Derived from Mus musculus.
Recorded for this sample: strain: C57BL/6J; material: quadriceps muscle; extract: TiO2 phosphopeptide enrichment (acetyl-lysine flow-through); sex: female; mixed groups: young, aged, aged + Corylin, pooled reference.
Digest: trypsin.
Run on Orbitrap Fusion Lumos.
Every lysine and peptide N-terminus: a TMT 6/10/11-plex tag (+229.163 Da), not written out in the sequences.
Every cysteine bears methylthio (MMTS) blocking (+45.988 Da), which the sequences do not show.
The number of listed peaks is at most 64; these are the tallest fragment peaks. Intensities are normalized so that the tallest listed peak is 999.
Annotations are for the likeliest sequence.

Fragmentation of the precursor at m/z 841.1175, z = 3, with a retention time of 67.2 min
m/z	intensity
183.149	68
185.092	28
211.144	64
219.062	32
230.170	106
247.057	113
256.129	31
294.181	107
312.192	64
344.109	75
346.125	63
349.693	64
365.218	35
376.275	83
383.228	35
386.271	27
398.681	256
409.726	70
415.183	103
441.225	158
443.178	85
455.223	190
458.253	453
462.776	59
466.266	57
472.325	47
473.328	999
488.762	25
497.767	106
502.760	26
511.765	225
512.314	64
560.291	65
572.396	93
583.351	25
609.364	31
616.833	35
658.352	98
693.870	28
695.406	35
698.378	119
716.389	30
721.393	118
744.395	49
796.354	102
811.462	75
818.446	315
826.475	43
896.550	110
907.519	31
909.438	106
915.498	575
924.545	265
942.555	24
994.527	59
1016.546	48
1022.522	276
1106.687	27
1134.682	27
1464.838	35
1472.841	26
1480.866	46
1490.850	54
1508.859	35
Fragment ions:
183.149 → IP-CO internal
211.144 → IP internal
219.062 → PC-CO internal
230.170 → tag ion
247.057 → PC internal
294.181 → PLT-H2O internal
312.192 → PLT internal
344.109 → PPC internal
346.125 → PCV internal
349.693 → b(5)-H3PO4(2+)
376.275 → y(1)
383.228 → PLTA internal
386.271 → b(1)
398.681 → b(5)(2+)
409.726 → y(5)(2+)
443.178 → PPCV internal
455.223 → b(6)(2+)
458.253 → y(6)(2+)
462.776 → b(7)-H3PO4(2+)
473.328 → y(2)
502.760 → b(7)-H2O(2+)
511.765 → b(7)(2+)
512.314 → b(3)-H3PO4
560.291 → b(8)(2+)
572.396 → y(3)
583.351 → b(4)-H3PO4
616.833 → b(9)(2+)
658.352 → b(10)-H2O(2+)
693.870 → b(11)-H2O(2+)
698.378 → b(5)-H3PO4
721.393 → y(4)
744.395 → b(12)-H2O(2+)
796.354 → b(5)
811.462 → b(6)-H3PO4
818.446 → y(5)
909.438 → b(6)
915.498 → y(6)
924.545 → b(7)-H3PO4
994.527 → a(7)
1016.546 → y(7)
1022.522 → b(7)
1134.682 → b(9)-H3PO4
1508.859 → b(13)-H3PO4
Likeliest peptide: RGS[Phospho]ADIIPLTATTPPCVPK
Conf.: secure, 99%
Alternatives: n/a
Modified residues: phosphorylation on S3
Molecular formula: C102[13C]8H188N25[15N]2O33PS2
Calculated monoisotopic mass: 2520.3251 Da
Precursor mass error: +2.2 ppm
Matched intensity: 84%
Bond coverage: 13 of 18
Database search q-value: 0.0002
Species: Mus musculus
Precursor neutral mass: 2520.331 Da
Order taken from the database: G2-D5, T10-T12